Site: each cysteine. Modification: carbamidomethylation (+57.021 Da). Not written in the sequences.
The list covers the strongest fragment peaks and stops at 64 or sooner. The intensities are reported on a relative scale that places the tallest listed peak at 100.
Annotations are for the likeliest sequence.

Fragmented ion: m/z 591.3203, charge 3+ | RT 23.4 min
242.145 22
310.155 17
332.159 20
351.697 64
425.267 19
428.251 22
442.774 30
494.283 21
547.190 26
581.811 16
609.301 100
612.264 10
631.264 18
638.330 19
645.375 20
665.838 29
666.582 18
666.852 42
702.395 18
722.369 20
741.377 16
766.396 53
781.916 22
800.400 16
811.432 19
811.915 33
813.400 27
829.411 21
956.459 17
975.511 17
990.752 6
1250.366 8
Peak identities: 609.30 (y(13)++) | 351.70 (y(7)++) | 665.84 (y(14)++) | 428.25 (internal SLLN) | 722.37 (y(15)++) | 645.38 (y(6)+) | 702.40 (y(7)+)
Likeliest peptide: LQSLLNEGSGAGAAAEKR
Confidence: 90%
Molecular formula: C73H126N24O27 | Explained intensity: 34% | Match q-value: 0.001 | Protein match: OmpA family protein (BruAb1_1699, Q57BG6) | Position in protein: 100-117 | Precursor neutral mass: 1770.939 Da

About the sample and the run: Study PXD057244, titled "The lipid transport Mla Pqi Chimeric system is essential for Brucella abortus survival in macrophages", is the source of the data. Species of origin: Brucella abortus. Recorded for this sample: material: cell lysate; extract: Strep-tag affinity pull-down of MpcA (MagStrep XT beads). Peptides were generated by digestion with trypsin. Instrument for these spectra: timsTOF Pro.